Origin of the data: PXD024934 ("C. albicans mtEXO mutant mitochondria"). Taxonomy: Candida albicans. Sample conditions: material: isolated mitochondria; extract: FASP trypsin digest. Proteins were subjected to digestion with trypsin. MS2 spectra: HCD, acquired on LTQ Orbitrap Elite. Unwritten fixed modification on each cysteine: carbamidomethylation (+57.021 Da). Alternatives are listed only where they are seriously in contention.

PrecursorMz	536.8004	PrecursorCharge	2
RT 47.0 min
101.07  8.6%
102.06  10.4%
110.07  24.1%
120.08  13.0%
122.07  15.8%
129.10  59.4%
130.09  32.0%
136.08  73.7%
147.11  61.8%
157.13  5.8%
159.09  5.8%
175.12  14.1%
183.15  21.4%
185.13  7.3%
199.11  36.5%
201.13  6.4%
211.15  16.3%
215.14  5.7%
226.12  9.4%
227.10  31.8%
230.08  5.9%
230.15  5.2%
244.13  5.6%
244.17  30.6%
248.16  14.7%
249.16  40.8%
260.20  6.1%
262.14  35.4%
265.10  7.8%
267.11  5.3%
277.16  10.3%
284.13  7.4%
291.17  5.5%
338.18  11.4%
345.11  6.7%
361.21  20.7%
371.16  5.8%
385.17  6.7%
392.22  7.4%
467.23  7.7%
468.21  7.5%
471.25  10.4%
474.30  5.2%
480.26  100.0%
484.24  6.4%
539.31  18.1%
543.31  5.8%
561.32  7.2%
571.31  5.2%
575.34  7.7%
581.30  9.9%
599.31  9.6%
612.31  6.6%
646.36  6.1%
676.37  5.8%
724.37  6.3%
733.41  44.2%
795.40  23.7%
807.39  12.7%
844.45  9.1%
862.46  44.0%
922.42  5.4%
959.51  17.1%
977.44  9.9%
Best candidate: LPEGTTIVDK
Conf.: 0.99
Mods: none; Chemical formula: C47H81N11O17; Monoisotopic mass: 1071.5812 Da; Precursor error: +4.7 ppm; Share of listed intensity explained: 56%; Bonds covered: 8 of 9; Organism: Candida albicans; Neutral mass: 1071.586 Da
Peak labels: 102.06 imm. E, 129.10 y1-H2O, 130.09 y1-NH3, 147.11 y1, 183.15 a2, 199.11 internal-PE-CO, 211.15 b2, 215.14 internal-TI, 227.10 internal-PE, 244.13 y2-H2O, 262.14 y2, 284.13 internal-PEG, 361.21 y3, 385.17 internal-PEGT, 471.25 y9-H2O++, 480.26 y9++, 571.31 a6, 575.34 y5, 581.30 b6-H2O, 599.31 b6, 733.41 y7, 844.45 y8-H2O, 862.46 y8, 959.51 y9